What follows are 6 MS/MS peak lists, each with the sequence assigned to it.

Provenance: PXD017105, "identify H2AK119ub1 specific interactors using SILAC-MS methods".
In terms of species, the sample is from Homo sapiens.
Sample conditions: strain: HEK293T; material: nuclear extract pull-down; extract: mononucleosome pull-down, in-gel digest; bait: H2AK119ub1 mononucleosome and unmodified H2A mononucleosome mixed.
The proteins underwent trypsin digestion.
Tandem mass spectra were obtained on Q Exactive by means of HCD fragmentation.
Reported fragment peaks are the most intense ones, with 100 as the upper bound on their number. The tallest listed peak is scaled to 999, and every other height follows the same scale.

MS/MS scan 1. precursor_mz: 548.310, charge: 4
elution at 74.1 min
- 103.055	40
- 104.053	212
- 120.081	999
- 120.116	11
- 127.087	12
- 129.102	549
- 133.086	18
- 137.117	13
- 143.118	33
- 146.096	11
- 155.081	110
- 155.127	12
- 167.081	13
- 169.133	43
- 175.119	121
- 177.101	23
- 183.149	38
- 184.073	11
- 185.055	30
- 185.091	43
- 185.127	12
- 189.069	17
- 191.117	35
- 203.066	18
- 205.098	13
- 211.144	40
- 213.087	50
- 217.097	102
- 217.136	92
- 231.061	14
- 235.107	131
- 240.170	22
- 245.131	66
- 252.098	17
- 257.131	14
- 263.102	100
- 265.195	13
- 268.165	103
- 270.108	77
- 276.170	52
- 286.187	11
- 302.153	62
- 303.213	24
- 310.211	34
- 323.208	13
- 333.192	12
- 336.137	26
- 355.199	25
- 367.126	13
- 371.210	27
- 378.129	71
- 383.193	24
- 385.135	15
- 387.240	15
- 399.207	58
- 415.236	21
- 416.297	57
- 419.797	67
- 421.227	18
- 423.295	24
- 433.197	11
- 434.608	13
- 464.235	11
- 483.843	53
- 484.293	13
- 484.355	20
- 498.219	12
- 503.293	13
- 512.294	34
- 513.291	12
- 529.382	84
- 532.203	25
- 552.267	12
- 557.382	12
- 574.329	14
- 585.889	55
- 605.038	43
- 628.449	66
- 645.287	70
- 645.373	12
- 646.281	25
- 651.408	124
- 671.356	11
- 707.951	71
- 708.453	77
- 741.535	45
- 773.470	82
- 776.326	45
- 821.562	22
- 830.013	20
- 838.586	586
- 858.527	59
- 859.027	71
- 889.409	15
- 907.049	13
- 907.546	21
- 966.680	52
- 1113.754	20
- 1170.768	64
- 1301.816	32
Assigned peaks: y3 416.297, y4 529.382, y4++ 265.195, y5 628.449, y6 741.535, y7 838.586, y7++ 419.797, y8 966.680, y8++ 483.843, y9 1113.754, y9++ 557.382, y10 1170.768, y10++ 585.889, y11 1301.816, y11++ 651.408, y11+++ 434.608, y12++ 707.951, y13++ 773.470, y14++ 830.013, y15++ 858.527, y16++ 907.049, y16+++ 605.038, b2 263.102, b3 378.129, b5 532.203, b6 645.287, b7 776.326, b8 889.409, y1-H2O 129.102, y7-NH3 821.562, a2 235.107, int. PG-CO 127.087, int. PG 155.081, int. PL-CO 183.149, int. DP-CO 185.091, int. MG 189.069, int. DD-CO 203.066, int. GF 205.098, int. PL 211.144, int. DP 213.087, int. LM-CO 217.136, int. DD 231.061, int. LM 245.131, int. PGL 268.165, int. DPG 270.108, int. FK 276.170, int. GLM 302.153, int. GFK 333.192, int. MGF 336.137, int. DPGL 383.193, int. DDPG 385.135, int. PGLM 399.207, int. MLMG 433.197, int. MGFK 464.235, int. PGLML 512.294, imm M 104.053, imm F 120.081, y12++ M+1 708.453, y15++ M+1 859.027, y16++ M+1 907.546
Possible peptides:
1. FDDPGLMLMGFKPLVLLK(fo)K (confidence 0.85)
2. something unlisted (confidence 0.15)

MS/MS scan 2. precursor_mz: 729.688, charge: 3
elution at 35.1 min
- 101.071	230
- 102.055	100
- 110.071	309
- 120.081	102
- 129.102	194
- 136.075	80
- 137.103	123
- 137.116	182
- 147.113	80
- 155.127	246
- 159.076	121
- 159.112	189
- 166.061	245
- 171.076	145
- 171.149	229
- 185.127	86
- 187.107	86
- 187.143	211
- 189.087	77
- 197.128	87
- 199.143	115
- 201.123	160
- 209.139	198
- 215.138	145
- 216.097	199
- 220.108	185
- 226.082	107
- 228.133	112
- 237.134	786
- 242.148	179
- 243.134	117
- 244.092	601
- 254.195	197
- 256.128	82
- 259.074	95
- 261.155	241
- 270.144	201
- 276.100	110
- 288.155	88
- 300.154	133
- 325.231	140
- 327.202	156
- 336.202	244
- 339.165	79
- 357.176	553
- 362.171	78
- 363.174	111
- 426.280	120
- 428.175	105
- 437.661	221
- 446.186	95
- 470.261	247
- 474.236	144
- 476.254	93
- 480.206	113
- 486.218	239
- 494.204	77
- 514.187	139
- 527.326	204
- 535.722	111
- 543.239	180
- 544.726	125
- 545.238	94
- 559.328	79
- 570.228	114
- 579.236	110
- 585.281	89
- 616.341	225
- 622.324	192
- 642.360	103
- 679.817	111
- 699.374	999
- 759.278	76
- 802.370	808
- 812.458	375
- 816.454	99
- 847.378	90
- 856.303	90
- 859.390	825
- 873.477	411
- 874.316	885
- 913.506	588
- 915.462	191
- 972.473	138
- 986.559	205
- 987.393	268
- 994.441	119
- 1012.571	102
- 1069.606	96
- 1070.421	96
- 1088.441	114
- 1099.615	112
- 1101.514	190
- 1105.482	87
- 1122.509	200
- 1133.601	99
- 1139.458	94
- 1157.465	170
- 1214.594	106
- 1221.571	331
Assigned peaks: y1 155.127, y2 254.195, y3 325.231, y4 426.280, y5 527.326, y6 642.360, y7 699.374, y8 812.458, y9 913.506, y10 1012.571, y11 1099.615, b5 514.187, b9 874.316, b9++ 437.661, b10 987.393, b10++ 494.204, b11 1088.441, b11++ 544.726, y1-H2O 137.116, b3-H2O 244.092, b9-H2O 856.303, b11-H2O++ 535.722, b12-H2O 1157.465, b12-H2O++ 579.236, int. TSV-H2O 270.144, int. TSV 288.155, imm H 110.071
Possible peptides:
1. SSSHDSGTDITSVTLGDTTAVK(+8) (confidence 0.99)

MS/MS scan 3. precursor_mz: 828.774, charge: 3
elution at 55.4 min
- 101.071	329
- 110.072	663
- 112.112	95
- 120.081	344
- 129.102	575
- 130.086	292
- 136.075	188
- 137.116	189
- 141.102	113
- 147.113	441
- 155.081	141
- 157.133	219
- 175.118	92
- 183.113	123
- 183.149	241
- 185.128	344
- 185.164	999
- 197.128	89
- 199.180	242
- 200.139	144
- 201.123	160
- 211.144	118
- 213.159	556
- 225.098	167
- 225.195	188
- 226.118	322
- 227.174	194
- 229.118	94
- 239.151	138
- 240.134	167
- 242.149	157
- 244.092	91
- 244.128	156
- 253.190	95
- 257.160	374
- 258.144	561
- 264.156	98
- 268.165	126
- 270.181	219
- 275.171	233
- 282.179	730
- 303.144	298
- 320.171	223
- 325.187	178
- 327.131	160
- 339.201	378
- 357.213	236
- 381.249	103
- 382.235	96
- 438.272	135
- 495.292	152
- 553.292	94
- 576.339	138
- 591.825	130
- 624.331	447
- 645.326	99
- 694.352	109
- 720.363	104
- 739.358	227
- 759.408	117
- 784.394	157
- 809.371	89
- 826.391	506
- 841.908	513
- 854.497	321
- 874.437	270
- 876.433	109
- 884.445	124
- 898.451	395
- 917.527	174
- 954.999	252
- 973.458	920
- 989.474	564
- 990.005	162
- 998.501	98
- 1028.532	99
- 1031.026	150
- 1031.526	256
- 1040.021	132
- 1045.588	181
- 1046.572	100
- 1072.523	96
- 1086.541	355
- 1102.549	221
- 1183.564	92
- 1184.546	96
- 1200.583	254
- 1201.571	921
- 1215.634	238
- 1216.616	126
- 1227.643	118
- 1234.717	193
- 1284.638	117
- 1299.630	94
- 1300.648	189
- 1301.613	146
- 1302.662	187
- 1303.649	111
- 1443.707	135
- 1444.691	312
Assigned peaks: y1 147.113, y2 275.171, y5 576.339, y8 917.527, y9 1045.588, y10++ 591.825, b2 320.171, b6 759.408, b7 874.437, b8 989.474, b9 1102.549, b10 1215.634, b11 1302.662, b12++ 720.363, b13++ 784.394, b14++ 841.908, b15++ 898.451, b16++ 954.999, b17++ 998.501, y1-H2O 129.102, y1-NH3 130.086, y2-H2O 257.160, y2-NH3 258.144, b2-NH3 303.144, b18-H2O++ 1040.021, imm Q 101.071, imm H 110.072, imm Y 136.075
Possible peptides:
1. YRPQTLN(deam)DLISHQDILSTIQK (confidence 0.98)

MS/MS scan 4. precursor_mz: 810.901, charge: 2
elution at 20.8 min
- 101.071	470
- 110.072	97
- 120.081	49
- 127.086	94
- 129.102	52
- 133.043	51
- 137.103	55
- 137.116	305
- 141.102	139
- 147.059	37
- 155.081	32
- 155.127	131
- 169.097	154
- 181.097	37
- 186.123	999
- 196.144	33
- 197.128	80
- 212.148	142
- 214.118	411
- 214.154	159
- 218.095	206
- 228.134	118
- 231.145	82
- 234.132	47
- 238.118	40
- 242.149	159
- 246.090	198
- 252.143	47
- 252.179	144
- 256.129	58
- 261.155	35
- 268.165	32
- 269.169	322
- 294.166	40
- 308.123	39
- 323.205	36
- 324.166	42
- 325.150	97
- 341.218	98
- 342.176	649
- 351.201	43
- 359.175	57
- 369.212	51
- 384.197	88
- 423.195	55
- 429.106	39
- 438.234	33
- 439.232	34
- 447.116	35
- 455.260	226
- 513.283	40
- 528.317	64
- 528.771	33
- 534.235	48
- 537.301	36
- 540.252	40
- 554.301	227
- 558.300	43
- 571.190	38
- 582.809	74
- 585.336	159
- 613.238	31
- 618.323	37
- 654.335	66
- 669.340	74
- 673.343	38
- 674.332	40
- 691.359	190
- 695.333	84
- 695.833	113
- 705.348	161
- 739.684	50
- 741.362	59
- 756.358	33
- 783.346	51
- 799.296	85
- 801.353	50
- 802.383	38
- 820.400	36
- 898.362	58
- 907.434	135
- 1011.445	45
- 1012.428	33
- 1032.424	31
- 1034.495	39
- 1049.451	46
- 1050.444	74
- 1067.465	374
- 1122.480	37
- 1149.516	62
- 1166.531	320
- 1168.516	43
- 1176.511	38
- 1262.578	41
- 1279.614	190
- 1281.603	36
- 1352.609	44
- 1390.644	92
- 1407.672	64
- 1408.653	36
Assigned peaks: y1 155.127, y2 269.169, y3 384.197, y5 554.301, y6 691.359, y7 820.400, y8 907.434, y9 1067.465, y9++ 534.235, y10 1166.531, y11 1279.614, y12 1407.672, b2 214.118, b3 342.176, b4 455.260, y1-H2O 137.116, y2-NH3 252.143, y6-H2O 673.343, y6-NH3 674.332, y9-H2O 1049.451, y9-NH3 1050.444, y10-NH3 1149.516, y11-NH3 1262.578, y12-NH3 1390.644, y12-H2O++ 695.333, y12-NH3++ 695.833, b3-H2O 324.166, b3-NH3 325.150, b4-NH3 438.234, b5-NH3 537.301, a2 186.123, precursor-NH3++ 802.383, int. QL-CO 214.154, int. VQ 228.134, int. QL 242.149, int. VQL 341.218, int. HGLD 423.195, imm Q 101.071, imm H 110.072, imm C(cam) 133.043
Possible peptides:
1. NVQLVC(cam)SEHGLDNK(+8) (confidence 0.99)

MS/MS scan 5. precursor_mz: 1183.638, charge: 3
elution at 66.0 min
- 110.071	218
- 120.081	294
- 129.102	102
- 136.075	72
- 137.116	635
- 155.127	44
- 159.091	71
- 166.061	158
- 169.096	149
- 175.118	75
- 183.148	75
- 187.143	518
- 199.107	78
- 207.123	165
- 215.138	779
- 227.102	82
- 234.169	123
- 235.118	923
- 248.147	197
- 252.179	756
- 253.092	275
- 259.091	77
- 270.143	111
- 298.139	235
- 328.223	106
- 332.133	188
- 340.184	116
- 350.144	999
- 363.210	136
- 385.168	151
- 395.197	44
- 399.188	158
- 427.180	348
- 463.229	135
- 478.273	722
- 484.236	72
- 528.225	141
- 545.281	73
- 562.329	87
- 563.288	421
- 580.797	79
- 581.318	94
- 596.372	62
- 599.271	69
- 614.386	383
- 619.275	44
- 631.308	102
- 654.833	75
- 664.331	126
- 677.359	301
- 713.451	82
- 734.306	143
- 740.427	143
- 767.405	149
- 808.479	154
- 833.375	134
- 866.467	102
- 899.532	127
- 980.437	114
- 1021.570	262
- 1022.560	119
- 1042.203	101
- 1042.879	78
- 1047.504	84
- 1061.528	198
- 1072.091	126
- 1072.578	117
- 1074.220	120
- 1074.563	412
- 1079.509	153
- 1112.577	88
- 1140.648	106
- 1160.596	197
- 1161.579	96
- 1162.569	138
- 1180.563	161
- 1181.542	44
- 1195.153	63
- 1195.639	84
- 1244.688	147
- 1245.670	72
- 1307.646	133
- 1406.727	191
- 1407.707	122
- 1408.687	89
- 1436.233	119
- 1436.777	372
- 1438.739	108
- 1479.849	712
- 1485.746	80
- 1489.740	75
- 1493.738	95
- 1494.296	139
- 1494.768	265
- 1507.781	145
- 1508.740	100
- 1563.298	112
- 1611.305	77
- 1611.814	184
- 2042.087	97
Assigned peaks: y1 155.127, y2 252.179, y4 478.273, y5 614.386, y6 713.451, y7 899.532, y12 1479.849, y12++ 740.427, y13++ 808.479, y17++ 1021.570, y18++ 1072.091, y20++ 1195.153, y21++ 1244.688, y25++ 1436.777, y26++ 1494.296, y28+++ 1074.563, b2 215.138, b3 328.223, b5 562.329, b6 677.359, b10 1061.528, b11 1160.596, b11++ 580.797, b12 1307.646, b13 1406.727, b14 1507.781, y1-H2O 137.116, y2-H2O 234.169, y3-H2O 363.210, y5-H2O 596.372, a2 187.143, int. PA 169.096, int. PT 199.107, int. PH-CO 207.123, int. PE 227.102, int. PH 235.118, int. HD 253.092, int. EE 259.091, int. PTA 270.143, int. PAE 298.139, int. PIE 340.184, int. PHD 350.144, int. DPTA 385.168, int. EEK(+8) 395.197, int. TPAE 399.188, int. PAEE 427.180, int. LPHD 463.229, int. PTADV 484.236, int. PAEEK(+8) 563.288, int. PTADVF 631.308, int. PIEIQW 767.405, imm H 110.071, imm F 120.081, imm W 159.091
Possible peptides:
1. TLLPHDPTADVFVTPAEEK(+8)PIEIQWVK(+8)PEPK(+8) (confidence 0.99)

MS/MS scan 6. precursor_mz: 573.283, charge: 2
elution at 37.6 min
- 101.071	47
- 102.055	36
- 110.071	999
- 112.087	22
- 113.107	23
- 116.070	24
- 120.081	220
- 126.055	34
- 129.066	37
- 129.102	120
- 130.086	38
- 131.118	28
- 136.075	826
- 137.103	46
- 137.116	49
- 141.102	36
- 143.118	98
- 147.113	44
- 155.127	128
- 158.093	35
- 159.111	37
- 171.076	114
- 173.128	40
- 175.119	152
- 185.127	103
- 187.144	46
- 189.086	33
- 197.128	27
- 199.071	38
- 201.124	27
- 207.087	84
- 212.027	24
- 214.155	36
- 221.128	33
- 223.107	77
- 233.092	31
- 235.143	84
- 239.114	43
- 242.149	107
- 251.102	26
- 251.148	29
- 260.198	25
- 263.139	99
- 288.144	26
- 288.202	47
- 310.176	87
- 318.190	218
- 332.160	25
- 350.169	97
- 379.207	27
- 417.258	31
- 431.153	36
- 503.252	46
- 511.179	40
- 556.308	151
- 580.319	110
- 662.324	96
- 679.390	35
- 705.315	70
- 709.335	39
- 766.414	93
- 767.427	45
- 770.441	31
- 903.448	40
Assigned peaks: y1 155.127, y2 318.190, y3 417.258, y4 580.319, y5 679.390, y6 766.414, y1-H2O 137.116, b2-H2O 199.071, a1 102.055, a2 189.086, int. YSV-H2O 332.160, int. YSV 350.169, imm Y 136.075
Possible peptides:
1. ESYSVYVYK(+8) (confidence 0.90)